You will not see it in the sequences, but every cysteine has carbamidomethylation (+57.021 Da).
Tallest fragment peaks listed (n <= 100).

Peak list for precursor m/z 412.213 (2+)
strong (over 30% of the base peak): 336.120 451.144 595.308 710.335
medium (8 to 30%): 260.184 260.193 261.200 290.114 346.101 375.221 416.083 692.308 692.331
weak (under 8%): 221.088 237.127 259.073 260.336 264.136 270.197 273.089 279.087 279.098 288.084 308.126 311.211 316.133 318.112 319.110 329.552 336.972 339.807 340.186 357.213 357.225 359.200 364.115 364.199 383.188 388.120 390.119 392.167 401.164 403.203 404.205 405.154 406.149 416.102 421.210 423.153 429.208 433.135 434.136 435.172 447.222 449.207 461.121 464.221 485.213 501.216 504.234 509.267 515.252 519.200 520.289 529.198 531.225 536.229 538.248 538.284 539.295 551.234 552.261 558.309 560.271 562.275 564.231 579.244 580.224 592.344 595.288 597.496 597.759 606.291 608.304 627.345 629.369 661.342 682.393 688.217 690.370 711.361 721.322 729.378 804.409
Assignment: LDGYDIK
Match probability: 45%
Alternative assignments: LDGYDLK 45%
The sequence fits with Ile and with Leu.
Marked peaks (top candidate): y2 260.193, DGY internal 336.120, y3-H2O 357.213, y3 375.221, parent-H2O 2+ 403.203, a4 421.210, b4 449.207, DGYD internal 451.144, y4 538.284, b5 564.231, y5 595.308, y6-H2O 692.331, y6 710.335

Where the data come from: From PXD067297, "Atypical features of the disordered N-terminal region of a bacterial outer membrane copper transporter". organism=Caulobacter vibrioides NA1000. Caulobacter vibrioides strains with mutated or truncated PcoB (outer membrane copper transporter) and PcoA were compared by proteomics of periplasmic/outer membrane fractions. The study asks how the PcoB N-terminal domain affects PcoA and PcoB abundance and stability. Sample details: strain: NA1000; medium: PYE. Cleaved with trypsin. Spectra from timsTOF Pro.